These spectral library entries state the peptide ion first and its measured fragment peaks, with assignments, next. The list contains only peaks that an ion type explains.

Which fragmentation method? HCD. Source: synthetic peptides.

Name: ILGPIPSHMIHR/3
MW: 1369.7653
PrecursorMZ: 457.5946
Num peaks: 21
110.07 7 imm. H
127.09 14 internal GP-CO
155.08 29 internal GP
175.12 11 y1
185.09 14 internal PS
199.18 87 a2
227.18 24 b2
268.16 13 internal LGP
312.18 9 y2
347.18 10 y5 2+
363.20 6 y9 3+
390.70 6 y6 2+
430.22 7 y7-H2O 2+
439.23 98 y7 2+
544.30 9 y9 2+
556.30 9 y4
572.81 100 y10 2+
629.35 25 y11 2+
693.36 7 y5
780.40 6 y6
877.44 74 y7
How sure: very high

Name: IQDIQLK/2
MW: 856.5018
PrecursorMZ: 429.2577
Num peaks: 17
129.10 18 y1-H2O
147.11 18 y1
201.12 23 internal DI-CO
225.12 15 b2-NH3
229.12 10 internal DI
242.15 33 b2
260.20 24 y2
357.18 32 b3
363.71 14 y6-H2O 2+
371.23 9 y3-NH3
372.72 7 y6 2+
388.25 13 y3
420.75 9 p-NH3 2+
501.34 18 y4
616.37 100 y5
727.40 53 y6-NH3
744.42 60 y6
How sure: very high

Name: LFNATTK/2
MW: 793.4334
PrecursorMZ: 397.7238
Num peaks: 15
120.08 100 imm. F
129.10 43 y1-H2O
130.09 28 y1-NH3
147.11 40 y1
186.09 12 internal NA
230.15 12 y2-H2O
233.16 77 a2
248.16 40 y2
261.16 11 b2
262.12 14 internal FN
333.16 10 internal FNA
349.21 36 y3
420.25 21 y4
517.26 13 y5-NH3
534.29 55 y5
How sure: very high

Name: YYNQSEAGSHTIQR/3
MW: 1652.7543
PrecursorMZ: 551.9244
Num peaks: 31
136.08 100 imm. Y
175.12 7 y1
243.11 14 internal NQ
278.11 4 internal YN
299.14 67 a2
303.18 7 y2
327.13 12 b2
327.69 3 y5 2+
399.71 6 y7 2+
416.26 6 y3
435.23 14 y8 2+
441.17 5 b3
490.75 5 y9-H2O 2+
499.75 5 y9 2+
517.31 13 y4
534.26 6 y10-H2O 2+
543.27 24 y10 2+
598.29 12 y11-H2O 2+
598.79 21 y11-NH3 2+
607.30 8 y11 2+
654.37 9 y5
655.31 6 y12-H2O 2+
655.81 15 y12-NH3 2+
664.32 34 y12 2+
737.34 7 y13-NH3 2+
741.40 6 y6
745.85 15 y13 2+
798.42 21 y7
869.46 22 y8
998.50 12 y9
1085.53 22 y10
How sure: very high

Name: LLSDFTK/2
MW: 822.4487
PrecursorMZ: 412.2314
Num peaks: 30
120.08 100 imm. F
129.10 42 y1-H2O
130.09 23 y1-NH3
147.11 48 y1
175.07 5 internal SD-CO
199.18 92 a2
201.12 5 internal LS
203.07 24 internal SD
221.13 17 internal FT-CO
227.18 9 b2
230.15 26 y2-H2O
231.11 6 internal FT-H2O
235.11 12 internal DF-CO
248.16 92 y2
249.12 23 internal FT
263.10 8 internal DF
298.14 17 internal LSD-H2O
316.15 21 internal LSD
332.12 5 internal SDF-H2O
346.14 6 internal DFT-H2O
350.13 27 internal SDF
364.15 7 internal DFT
377.22 9 y3-H2O
395.23 50 y3
451.18 10 internal SDFT
510.26 13 y4
579.28 7 y5-H2O
597.29 58 y5
692.36 6 y6-H2O
710.37 18 y6
How sure: very high

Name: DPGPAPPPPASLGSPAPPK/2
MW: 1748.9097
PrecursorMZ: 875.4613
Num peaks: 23
147.11 14 y1
155.08 19 internal PG
169.10 17 internal PA
195.11 15 internal PP
213.09 20 b2
226.12 10 internal GPA
244.16 33 y2
252.10 12 b3-H2O
270.11 15 b3
323.17 18 internal PGPA
341.22 100 y3
410.20 11 a5
420.19 10 b5-H2O
438.20 36 b5
460.25 10 internal PAPPP
509.31 13 y5
511.29 11 y11 2+
559.81 49 y12 2+
608.34 26 y13 2+
653.36 11 y7
1118.62 59 y12
1215.67 44 y13
1312.72 46 y14
How sure: very high